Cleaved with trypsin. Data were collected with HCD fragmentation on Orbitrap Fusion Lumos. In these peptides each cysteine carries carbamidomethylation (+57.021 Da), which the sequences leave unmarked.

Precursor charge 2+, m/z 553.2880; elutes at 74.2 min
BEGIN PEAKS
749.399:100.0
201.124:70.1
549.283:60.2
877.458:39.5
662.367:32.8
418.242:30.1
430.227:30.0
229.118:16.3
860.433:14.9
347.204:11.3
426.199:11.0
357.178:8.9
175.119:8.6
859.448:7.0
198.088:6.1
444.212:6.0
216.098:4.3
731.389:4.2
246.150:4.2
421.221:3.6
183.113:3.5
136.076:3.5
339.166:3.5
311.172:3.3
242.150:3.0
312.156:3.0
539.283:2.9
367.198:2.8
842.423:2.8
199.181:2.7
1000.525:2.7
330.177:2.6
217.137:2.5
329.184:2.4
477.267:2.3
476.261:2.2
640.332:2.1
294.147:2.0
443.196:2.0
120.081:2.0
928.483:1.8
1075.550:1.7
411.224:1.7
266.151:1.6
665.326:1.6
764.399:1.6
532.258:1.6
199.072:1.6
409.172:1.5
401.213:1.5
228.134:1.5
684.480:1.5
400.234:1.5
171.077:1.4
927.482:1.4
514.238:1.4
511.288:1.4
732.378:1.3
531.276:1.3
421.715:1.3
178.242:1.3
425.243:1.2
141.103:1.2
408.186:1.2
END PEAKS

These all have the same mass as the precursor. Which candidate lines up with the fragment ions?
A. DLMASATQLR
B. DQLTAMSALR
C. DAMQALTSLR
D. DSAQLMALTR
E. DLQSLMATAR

It's E: DLQSLMATAR.

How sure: high
Ions assigned:
mz,ion
749.399,y7
201.124,a2
549.283,y5
877.458,y8
662.367,y6
418.242,y4
430.227,y8-H2O++
229.118,b2
347.204,y3
426.199,b4-H2O
357.178,b3
175.119,y1
859.448,y8-H2O
198.088,internal-QS-H2O
444.212,b4
216.098,internal-QS
731.389,y7-H2O
339.166,b3-H2O
242.150,internal-LQ
539.283,b5-H2O
330.177,y3-NH3
329.184,a3
532.258,y5-NH3
401.213,y4-NH3
400.234,y4-H2O
732.378,y7-NH3
531.276,y5-H2O